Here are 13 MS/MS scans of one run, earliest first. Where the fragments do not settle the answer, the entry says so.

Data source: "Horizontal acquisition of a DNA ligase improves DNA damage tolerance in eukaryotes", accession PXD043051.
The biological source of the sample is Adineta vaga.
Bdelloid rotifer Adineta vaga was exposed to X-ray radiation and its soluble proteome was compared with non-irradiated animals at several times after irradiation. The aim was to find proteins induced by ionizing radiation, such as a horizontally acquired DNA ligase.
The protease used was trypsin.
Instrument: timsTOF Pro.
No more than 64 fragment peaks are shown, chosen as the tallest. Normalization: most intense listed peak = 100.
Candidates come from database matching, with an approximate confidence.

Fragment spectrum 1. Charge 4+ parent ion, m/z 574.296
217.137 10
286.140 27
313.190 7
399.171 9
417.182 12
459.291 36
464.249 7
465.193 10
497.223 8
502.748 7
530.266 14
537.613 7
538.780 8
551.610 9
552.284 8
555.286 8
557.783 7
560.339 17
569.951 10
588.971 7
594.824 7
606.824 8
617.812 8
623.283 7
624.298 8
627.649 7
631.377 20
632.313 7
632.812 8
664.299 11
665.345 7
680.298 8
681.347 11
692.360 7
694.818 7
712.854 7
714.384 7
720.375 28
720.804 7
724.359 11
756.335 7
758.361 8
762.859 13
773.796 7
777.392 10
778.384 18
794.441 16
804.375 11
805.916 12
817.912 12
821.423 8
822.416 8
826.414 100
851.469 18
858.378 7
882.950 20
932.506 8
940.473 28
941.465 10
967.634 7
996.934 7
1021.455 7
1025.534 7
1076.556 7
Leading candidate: IMGLDLPDGGHLSHGYATPSKK [secure]
Modifications: none
Measured neutral mass: 2293.155 Da
Peak identities:
y16++ 826.414
y4 459.291
y18++ 940.473
y14++ 720.375
internal GLD 286.140
y17++ 882.950
y6 631.377
y8 851.469
y5 560.339
y7 794.441
b5 530.266
internal MGLD 417.182
y16-NH3++ 817.912
a2 217.137
y11++ 594.824
internal PSK 313.190
y17+++ 588.971
y20++ 1025.534

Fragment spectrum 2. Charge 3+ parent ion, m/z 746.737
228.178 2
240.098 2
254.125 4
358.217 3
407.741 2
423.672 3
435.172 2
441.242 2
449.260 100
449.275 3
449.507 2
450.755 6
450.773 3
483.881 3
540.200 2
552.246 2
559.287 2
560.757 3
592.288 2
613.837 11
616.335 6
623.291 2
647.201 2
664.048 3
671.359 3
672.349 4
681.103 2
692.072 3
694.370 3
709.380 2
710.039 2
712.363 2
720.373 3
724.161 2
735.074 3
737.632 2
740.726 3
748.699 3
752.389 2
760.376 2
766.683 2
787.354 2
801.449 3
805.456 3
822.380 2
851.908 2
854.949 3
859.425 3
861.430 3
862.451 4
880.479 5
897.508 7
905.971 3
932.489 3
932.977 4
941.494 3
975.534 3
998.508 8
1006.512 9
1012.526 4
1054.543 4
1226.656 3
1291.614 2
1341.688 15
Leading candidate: IIMATNRPDTLDPALMRPGR [probable]
Modifications: none
Measured neutral mass: 2237.189 Da
Peak identities:
b8++ 449.260
b12 1341.688
b11++ 613.837
y18++ 1006.512
b8 897.508
y5 616.335
b8-NH3 880.479
y19-NH3++ 1054.543
b9 1012.526
precursor-H2O+++ 740.726
b3 358.217
y12++ 671.359
y17-NH3++ 932.489
b11 1226.656
y15++ 854.949

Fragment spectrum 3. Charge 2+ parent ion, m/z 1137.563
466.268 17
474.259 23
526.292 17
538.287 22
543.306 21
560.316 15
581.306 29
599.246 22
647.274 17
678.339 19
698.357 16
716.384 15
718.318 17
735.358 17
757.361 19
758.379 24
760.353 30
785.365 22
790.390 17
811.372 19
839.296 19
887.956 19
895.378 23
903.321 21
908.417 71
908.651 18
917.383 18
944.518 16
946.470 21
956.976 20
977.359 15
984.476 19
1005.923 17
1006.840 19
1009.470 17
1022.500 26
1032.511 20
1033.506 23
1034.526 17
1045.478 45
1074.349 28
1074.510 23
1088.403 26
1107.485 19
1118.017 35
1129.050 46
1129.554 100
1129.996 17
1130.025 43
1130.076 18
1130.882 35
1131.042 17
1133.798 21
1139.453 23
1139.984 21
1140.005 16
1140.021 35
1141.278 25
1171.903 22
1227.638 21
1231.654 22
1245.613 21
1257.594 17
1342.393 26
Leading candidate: LETMLGDTAVVVHPDDDRYK [probable]
Modifications: none
Measured neutral mass: 2273.111 Da
Peak identities:
precursor-NH3++ iso1 1129.554
y7 908.417
precursor-NH3++ 1129.050
y8 1045.478
b7 760.353
y4 581.306
y17-H2O++ 956.976
y6 811.372
y3 466.268
y12-H2O++ 698.357

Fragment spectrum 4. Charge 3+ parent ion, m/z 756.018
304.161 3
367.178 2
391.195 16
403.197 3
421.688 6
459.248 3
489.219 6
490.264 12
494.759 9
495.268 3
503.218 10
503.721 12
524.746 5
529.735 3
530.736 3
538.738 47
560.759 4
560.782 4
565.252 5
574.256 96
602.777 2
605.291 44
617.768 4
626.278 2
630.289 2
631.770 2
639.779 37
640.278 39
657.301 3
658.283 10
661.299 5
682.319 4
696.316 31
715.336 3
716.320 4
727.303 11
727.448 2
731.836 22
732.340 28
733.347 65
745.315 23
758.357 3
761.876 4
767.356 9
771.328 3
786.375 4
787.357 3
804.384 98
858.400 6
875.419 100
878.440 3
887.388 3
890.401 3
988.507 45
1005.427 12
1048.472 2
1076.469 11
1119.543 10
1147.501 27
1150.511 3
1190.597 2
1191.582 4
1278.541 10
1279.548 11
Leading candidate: ADRDEASPYAAM[+15.9949]LAAQDVAER [probable]
Modifications: oxidation on M12
Measured neutral mass: 2265.032 Da
Peak identities:
b11++ 574.256
b10++ 538.738
b6-H2O 640.278
y20+++ 732.340
b11 1147.501
b7 745.315
b9++ iso1 503.721
b9 1005.427
b10 1076.469
b7-H2O 727.303
b9++ 503.218
y10 1119.543
b6 658.283
b8++ 421.688
b11-H2O++ 565.252
internal PYAA 403.197
b10-H2O++ 529.735
y2 304.161
a10 1048.472
a6 630.289
y11 1190.597

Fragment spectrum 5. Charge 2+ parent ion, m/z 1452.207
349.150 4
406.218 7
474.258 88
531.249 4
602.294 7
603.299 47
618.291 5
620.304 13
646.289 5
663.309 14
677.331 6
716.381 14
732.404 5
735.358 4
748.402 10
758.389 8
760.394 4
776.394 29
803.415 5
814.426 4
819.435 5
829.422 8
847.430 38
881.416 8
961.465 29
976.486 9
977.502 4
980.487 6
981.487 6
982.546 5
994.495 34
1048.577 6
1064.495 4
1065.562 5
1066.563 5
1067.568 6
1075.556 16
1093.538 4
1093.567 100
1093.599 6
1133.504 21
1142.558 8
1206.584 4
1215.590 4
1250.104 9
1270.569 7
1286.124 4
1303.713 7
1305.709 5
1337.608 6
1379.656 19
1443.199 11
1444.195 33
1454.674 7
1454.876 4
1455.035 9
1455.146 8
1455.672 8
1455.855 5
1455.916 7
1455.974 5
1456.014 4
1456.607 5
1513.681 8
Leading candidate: IGYASQGVAFVPISGWHGDNMIEPTEK [secure]
Modifications: none
Measured neutral mass: 2902.399 Da
Peak identities:
b11 1093.567
y4 474.258
y5 603.299
b9 847.430
b10 994.495
b8 776.394
y8 961.465
y10 1133.504
b11-H2O 1075.556
y6 716.381
b6 620.304
precursor-H2O++ 1443.199
a8 748.402
y23++ 1250.104
b10-H2O 976.486
b8-H2O 758.389
y13 1513.681
y21++ 1142.558
b9-H2O 829.422
b6-H2O 602.294
y11 1270.569
b13 1303.713
b7 677.331
a9 819.435
y22++ 1206.584
b23++ 1215.590

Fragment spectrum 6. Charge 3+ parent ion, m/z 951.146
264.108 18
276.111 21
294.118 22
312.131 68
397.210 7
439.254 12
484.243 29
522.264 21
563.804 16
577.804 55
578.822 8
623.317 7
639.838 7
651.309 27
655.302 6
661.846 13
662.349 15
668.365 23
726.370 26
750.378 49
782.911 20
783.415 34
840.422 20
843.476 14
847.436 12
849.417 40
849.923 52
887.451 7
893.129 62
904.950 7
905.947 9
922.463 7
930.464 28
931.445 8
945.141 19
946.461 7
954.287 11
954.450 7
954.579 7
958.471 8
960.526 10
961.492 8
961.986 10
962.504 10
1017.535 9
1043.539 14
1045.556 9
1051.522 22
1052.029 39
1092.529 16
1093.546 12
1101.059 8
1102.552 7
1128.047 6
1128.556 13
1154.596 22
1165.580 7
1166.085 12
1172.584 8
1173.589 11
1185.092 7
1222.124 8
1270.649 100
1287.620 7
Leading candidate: SSHPIEVPIGHPAEIDEIFDAISYSK [secure]
Modifications: none
Measured neutral mass: 2850.416 Da
Peak identities:
y23++ 1270.649
b3 312.131
b11++ 577.804
y15++ iso1 849.923
b7 750.378
y15++ 849.417
y19++ iso1 1052.029
b15++ iso1 783.415
y4 484.243
y8 930.464
b6 651.309
b14++ 726.370
y6 668.365
b11 1154.596
y19++ 1051.522
b3-H2O 294.118
b5 522.264
b15++ 782.911
b16++ 840.422
precursor-H2O+++ 945.141
b20++ 1092.529
b13++ iso1 662.349
y9 1043.539
b21++ iso1 1128.556
b13++ 661.846
b8 847.436
internal PIEV 439.254
y21++ iso1 1166.085
y10 iso1 1173.589
b9 960.526
b18++ iso1 961.986
b10 1017.535
y20++ 1101.059
y10 1172.584
b18++ 961.492
y22++ 1222.124
y3 397.210
b17++ 904.950
a6 623.317
y21++ 1165.580
y11 1287.620
y17++ 946.461
b21++ 1128.047

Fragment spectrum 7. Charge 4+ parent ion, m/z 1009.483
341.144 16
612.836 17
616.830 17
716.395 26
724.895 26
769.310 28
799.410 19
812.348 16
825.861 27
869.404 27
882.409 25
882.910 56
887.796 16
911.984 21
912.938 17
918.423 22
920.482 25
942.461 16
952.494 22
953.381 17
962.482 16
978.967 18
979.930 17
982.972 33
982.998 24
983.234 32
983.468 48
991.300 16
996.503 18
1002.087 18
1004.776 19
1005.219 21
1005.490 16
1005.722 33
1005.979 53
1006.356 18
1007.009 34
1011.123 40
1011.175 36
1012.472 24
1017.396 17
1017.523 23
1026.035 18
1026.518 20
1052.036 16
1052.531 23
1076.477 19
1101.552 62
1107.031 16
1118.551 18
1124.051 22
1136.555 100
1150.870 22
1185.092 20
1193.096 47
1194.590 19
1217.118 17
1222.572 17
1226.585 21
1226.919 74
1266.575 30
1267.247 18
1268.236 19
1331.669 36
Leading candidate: NDKPDESSDEEKYLIATSEQAIAAFHRDEWLAAER [probable]
Modifications: none
Measured neutral mass: 4033.903 Da
Peak identities:
y20++ 1136.555
y32+++ iso1 1226.919
y21++ 1193.096
y17++ 1007.009
b13++ 769.310
b24+++ 869.404
b14++ 825.861
b15++ 882.409
b25+++ 918.423
y32+++ 1226.585
precursor-NH3++++ 1005.219
b19++ 1076.477
y23+++ 887.796
y16++ 942.461
b3-NH3 341.144

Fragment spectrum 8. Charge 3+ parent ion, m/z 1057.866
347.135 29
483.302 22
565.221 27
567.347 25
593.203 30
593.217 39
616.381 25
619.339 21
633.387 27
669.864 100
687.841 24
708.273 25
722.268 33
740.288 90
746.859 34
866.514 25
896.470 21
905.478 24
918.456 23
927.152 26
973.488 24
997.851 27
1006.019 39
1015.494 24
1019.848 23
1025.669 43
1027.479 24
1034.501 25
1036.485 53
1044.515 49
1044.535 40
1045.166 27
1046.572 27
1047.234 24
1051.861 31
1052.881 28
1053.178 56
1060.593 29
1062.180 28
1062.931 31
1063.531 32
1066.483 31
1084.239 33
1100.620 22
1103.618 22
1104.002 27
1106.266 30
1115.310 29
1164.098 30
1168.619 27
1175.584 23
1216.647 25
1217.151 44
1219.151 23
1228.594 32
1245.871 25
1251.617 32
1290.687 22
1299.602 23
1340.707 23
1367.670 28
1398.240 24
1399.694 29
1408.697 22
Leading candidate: DDFNTFPDKVAIQLNDTHPALTVAELMR [probable]
Modifications: none
Measured neutral mass: 3170.576 Da
Peak identities:
y12++ 669.864
b6 740.288
b18++ 1036.485
y22++ iso1 1217.151
b5 593.217
b6-H2O 722.268
precursor-H2O+++ 1051.861
y19++ 1046.572
a5 565.221
y22++ 1216.647
b18-H2O++ 1027.479
y24++ 1340.707
y10 1100.620
y11++ 619.339
y16-NH3++ 896.470

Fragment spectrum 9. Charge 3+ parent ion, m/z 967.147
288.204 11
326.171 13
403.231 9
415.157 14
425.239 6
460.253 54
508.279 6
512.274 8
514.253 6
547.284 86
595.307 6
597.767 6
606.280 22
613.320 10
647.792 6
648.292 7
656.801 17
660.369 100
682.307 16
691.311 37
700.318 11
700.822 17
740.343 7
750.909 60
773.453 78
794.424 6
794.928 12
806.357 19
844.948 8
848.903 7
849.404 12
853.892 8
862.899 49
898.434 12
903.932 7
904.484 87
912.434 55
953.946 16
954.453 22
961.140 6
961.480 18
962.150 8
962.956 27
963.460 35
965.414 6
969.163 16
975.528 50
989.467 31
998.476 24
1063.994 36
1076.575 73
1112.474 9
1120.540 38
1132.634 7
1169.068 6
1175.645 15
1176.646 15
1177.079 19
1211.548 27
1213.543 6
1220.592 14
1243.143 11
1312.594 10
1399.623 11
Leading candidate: NDANPQTH[+15.9949]AFVTSPDLVTAMILSGDLR [favoured]; NDANP[+15.9949]QTHAFVTSPDLVTAMILSGDLR [outside chance]
The fragments leave the site open.
Measured neutral mass: 2898.419 Da
Peak identities (first sequence):
y6 660.369
y8 904.484
y5 547.284
y7 773.453
y10 1076.575
y14++ 750.909
b17++ 912.434
y4 460.253
y9 975.528
b16++ 862.899
b21++ 1120.540
b13-H2O++ 691.311
b20++ 1063.994
b18++ iso1 963.460
b19-H2O++ 989.467
b11 1211.548
b18++ 962.956
b19++ 998.476
b11++ 606.280
b18-NH3++ 954.453
b22++ 1177.079
b15++ 806.357
precursor-NH3+++ 961.480
b12++ 656.801
b13++ iso1 700.822
b18-H2O++ 953.946
y11 iso1 1176.646
y11 1175.645
b23++ 1220.592
b4 415.157
internal PDL 326.171
b13++ 700.318
y23++ 1243.143
b13 1399.623
y2 288.204
b12 1312.594
y3 403.231
b10 1112.474
b16-H2O++ 853.892
y16++ 844.948
b12-NH3++ 648.292
b12-H2O++ 647.792
precursor-H2O+++ 961.140
b11-NH3++ 597.767
internal PDLV 425.239
b9 965.414
y15++ 794.424

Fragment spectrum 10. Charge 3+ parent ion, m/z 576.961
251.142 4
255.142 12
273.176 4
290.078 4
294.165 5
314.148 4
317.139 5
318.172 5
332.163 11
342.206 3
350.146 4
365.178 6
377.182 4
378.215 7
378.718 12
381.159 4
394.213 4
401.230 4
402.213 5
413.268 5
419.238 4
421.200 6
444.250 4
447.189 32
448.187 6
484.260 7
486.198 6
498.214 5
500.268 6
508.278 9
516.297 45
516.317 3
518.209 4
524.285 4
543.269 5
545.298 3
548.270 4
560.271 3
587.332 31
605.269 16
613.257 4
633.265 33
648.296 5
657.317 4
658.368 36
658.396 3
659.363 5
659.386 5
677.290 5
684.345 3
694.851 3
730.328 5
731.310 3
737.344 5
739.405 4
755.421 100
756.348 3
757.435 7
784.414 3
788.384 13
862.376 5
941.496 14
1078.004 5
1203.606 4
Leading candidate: LDIPSFDWPAAPFPR [secure]
Modifications: none
Measured neutral mass: 1727.861 Da
Peak identities:
y7 755.421
y4 516.297
y6 658.368
internal PSFDW 633.265
internal PSFD 447.189
y5 587.332
y8 941.496
b7 788.384
y2-NH3 255.142
internal PSF 332.163
b5-H2O 508.278
y7++ 378.215
y3-NH3 402.213
y5++ 294.165
internal PSF-H2O 314.148
y10 1203.606
y3-H2O 401.230
y3 419.238
b3 342.206

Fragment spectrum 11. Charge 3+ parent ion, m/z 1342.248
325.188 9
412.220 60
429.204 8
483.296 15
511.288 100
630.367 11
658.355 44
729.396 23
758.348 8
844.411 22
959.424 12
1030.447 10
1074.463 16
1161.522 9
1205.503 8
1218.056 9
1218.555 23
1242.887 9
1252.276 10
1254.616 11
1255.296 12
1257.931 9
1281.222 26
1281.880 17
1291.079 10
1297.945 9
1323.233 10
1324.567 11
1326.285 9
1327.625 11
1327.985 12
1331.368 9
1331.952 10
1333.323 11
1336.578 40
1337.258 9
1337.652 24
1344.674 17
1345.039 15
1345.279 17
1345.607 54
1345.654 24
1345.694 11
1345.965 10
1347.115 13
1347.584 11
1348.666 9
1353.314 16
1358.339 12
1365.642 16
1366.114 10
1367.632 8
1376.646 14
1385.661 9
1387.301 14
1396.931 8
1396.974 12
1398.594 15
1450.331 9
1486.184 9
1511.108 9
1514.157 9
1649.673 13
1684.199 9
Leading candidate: SPNIVFADC[+57.0215]DLDTAVEMSHFALFFNQGQC[+57.0215]C[+57.0215]C[+57.0215]AGSR [probable]; PSNIVFADC[+57.0215]DLDTAVEMSHFALFFNQGQC[+57.0215]C[+57.0215]C[+57.0215]AGSR [outside chance]
These differ by one swap of neighbours.
Modifications: carbamidomethylation on C9, carbamidomethylation on C29, carbamidomethylation on C30 and carbamidomethylation on C31
Measured neutral mass: 4023.722 Da
Peak identities (first sequence):
b5 511.288
b4 412.220
b6 658.355
precursor-NH3+++ 1336.578
b7 729.396
b8 844.411
a5 483.296
b12 1347.584
y17++ 1030.447
b23++ 1291.079
y29++ 1684.199
internal PNI 325.188
b27++ 1514.157

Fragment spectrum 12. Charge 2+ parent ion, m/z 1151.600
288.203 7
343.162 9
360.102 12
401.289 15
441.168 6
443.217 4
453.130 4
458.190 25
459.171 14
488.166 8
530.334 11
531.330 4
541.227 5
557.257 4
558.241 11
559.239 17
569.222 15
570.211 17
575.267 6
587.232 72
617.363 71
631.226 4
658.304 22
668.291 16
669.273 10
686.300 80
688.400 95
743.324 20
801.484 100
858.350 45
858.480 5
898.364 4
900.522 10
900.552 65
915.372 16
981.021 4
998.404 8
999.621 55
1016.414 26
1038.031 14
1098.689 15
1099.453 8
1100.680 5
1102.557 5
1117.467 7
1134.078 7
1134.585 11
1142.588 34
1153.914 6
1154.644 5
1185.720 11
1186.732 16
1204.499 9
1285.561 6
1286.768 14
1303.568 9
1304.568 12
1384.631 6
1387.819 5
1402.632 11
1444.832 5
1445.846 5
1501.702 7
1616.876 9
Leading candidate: VQDDEVGDGTTSVVVLASELLR [secure]
Modifications: none
Measured neutral mass: 2301.185 Da
Peak identities:
y7 801.484
y6 688.400
b6 686.300
b5 587.232
y5 617.363
y8 900.552
y9 999.621
b8 858.350
precursor-H2O++ 1142.588
b10 1016.414
b4 458.190
a6 658.304
b7 743.324
b5-NH3 570.211
a5 559.239
b9 915.372
b6-H2O 668.291
y11 iso1 1186.732
y3 401.289
y10 1098.689
b5-H2O 569.222
internal DDEV 459.171
y12 1286.768
y20++ 1038.031
internal DDE 360.102
b13 iso1 1304.568
b14 1402.632
y4 530.334
y11 1185.720
b6-NH3 669.273
b3 343.162
b13 1303.568
y16 1616.876
b12 1204.499
internal QDDE 488.166
b10-H2O 998.404
b11-H2O 1099.453
b15 1501.702
b11 1117.467
y2 288.203
b4-NH3 441.168
b14-H2O 1384.631
b13-H2O 1285.561
y13 1387.819
y17++ 858.480
y14 iso1 1445.846
y14 1444.832

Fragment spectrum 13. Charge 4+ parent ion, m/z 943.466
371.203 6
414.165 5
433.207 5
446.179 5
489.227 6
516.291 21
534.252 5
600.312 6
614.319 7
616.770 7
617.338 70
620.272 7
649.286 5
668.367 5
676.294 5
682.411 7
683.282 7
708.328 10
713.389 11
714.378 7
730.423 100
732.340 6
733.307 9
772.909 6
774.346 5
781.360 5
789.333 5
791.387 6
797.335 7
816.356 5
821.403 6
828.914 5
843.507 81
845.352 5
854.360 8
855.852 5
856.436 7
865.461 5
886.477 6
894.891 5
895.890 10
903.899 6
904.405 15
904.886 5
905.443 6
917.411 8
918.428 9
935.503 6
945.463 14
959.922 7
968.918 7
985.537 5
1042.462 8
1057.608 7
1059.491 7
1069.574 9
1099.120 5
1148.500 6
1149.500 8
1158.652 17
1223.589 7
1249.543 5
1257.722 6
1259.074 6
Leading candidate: EIYC[+57.0215]HLTC[+57.0215]ATDTQNVQFVFDAVTDVIITNNLR [probable]
Modifications: carbamidomethylation on C4 and carbamidomethylation on C8
Measured neutral mass: 3769.835 Da
Peak identities:
y6 730.423
y7 843.507
y5 617.338
y4 516.291
y10 1158.652
y6-NH3 713.389
b12++ 733.307
b14++ 854.360
b7 917.411
b13++ 797.335
y9 1057.608
b15++ 903.899
y5-NH3 600.312
y11 1257.722
b9 1148.500
b15-H2O++ 894.891
b14-H2O++ 845.352
internal VFDA 433.207
b10 1249.543